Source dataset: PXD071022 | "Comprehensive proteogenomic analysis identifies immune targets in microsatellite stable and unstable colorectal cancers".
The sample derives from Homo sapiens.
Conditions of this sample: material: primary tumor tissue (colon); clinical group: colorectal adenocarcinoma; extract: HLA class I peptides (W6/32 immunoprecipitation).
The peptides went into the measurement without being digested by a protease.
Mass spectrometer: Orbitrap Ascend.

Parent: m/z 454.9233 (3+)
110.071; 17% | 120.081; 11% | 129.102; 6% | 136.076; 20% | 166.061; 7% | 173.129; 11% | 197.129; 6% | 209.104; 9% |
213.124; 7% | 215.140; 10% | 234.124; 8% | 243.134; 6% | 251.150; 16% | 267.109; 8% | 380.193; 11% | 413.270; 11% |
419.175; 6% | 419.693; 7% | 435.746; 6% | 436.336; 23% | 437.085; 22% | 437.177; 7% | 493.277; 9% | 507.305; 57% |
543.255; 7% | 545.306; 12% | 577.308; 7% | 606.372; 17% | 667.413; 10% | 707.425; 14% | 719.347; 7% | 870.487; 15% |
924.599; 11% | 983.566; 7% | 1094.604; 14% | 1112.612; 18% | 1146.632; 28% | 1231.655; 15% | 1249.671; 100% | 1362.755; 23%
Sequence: IHEIYTVGKRF
Est. probability: 0.99
PTMs: none | Theoretical neutral mass: 1361.7456 Da | Precursor mass error: +1.8 ppm | Protein's organism: Homo sapiens | Order not fixed by the main ion series: G8-F11
Annotation: 1249.671 = y10 | 507.305 = y4 | 1362.755 = precursor | 136.076 = imm. Y | 1112.612 = y9 | 110.071 = imm. H | 606.372 = y5 | 251.150 = b2 | 870.487 = y7 | 1231.655 = y10-H2O | 707.425 = y6 | 1094.604 = y9-H2O | 380.193 = b3 | 120.081 = imm. F | 215.140 = internal-EI-CO | 493.277 = b4 | 267.109 = internal-HE | 983.566 = y8 | 543.255 = internal-HEIY | 435.746 = y7²⁺ | 243.134 = internal-EI